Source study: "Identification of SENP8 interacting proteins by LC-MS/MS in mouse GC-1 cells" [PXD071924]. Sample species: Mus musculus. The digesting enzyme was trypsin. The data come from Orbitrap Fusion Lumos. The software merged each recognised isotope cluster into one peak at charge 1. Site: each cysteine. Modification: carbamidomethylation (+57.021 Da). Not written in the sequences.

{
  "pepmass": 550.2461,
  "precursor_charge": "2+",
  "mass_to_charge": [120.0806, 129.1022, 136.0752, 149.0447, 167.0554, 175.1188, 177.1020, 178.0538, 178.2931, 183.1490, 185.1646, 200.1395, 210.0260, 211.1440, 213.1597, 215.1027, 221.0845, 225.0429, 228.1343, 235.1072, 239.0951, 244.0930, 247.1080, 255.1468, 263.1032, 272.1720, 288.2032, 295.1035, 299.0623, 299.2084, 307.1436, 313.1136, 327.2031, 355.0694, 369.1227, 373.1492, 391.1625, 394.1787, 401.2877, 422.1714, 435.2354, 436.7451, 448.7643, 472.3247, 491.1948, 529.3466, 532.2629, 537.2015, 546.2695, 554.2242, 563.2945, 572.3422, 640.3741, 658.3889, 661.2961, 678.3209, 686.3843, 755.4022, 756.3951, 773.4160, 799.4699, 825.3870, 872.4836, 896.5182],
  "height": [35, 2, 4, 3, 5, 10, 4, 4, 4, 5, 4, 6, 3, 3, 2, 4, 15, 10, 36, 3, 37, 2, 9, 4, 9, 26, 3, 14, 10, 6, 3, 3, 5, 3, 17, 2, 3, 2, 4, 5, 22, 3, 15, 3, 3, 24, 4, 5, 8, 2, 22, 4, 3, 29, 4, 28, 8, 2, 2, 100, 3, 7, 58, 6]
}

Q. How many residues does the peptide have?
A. Peptide length = 8 residues.

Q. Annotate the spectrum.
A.
* 120.0806 = immonium F
* 136.0752 = immonium Y
* 175.1188 = y1
* 247.1080 = a2
* 255.1468 = y2-NH3
* 272.1720 = y2
* 391.1625 = internal FDQ
* 394.1787 = a3
* 422.1714 = b3
* 435.2354 = y3
* 537.2015 = b4
* 546.2695 = y4-NH3
* 554.2242 = internal YFDQ
* 563.2945 = y4
* 661.2961 = y5-NH3
* 678.3209 = y5
* 825.3870 = y6

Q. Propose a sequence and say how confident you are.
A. [Gln->pyro-Glu]-QYFDQYPR
Assignment confidence: firm, 99%

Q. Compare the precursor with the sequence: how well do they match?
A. The error is +0.5 ppm relative to the theoretical m/z of 550.2458.